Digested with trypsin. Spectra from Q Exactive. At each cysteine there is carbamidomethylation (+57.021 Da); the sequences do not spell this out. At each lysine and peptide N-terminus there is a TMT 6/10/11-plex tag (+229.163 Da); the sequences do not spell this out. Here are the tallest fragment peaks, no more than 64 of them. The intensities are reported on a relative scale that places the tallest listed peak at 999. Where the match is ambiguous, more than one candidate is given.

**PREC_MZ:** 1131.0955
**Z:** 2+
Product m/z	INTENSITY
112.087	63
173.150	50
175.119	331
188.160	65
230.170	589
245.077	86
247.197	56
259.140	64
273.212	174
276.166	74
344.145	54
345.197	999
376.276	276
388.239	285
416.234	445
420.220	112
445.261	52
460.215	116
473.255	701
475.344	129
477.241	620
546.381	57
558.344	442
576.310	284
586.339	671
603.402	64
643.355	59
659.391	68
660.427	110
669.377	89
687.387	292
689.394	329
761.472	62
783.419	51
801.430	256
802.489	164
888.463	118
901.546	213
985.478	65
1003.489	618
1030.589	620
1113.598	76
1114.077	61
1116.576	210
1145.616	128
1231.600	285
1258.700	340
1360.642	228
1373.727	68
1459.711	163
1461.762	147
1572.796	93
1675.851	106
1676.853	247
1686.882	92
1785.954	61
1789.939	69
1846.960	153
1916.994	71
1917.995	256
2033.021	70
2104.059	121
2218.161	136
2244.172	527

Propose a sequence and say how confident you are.
DAGLTNSDIDEVILVGGSTR
How sure: secure, 99%

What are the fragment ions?
175.119 is y1 +R, 276.166 is y2 +T, 420.220 is y4 +GS, 477.241 is y5 +G, 576.310 is y6 +V, 689.394 is y7 +L, 901.546 is y9 +VI, 1030.589 is y10 +E, 1145.616 is y11 +D, 1258.700 is y12 +I, 1373.727 is y13 +D, 1675.851 is y16 +TNS, 1916.994 is y19 +AGL, 345.197 is b1 +D, 416.234 is b2 +A, 473.255 is b3 +G, 586.339 is b4 +L, 687.387 is b5 +T, 801.430 is b6 +N, 888.463 is b7 +S, 1003.489 is b8 +D, 1116.576 is b9 +I, 1231.600 is b10 +D, 1360.642 is b11 +E, 1459.711 is b12 +V, 1572.796 is b13 +I, 259.140 is y2-NH3, 460.215 is y5-NH3, 669.377 is b5-H2O, 783.419 is b6-H2O, 985.478 is b8-H2O, 388.239 is a2, 445.261 is a3, 558.344 is a4, 659.391 is a5, 245.077 is internal-DE, 344.145 is internal-DID, 112.087 is imm. R-NH3, 230.170 is cleaved tag

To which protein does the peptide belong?
Chaperone protein DnaK (dnaK, P45554), residues 296 to 315; the same sequence is also encoded elsewhere (other genes: 1).

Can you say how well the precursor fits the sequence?
The calculated m/z equals 1131.0948; accordingly, the error equals +0.7 ppm.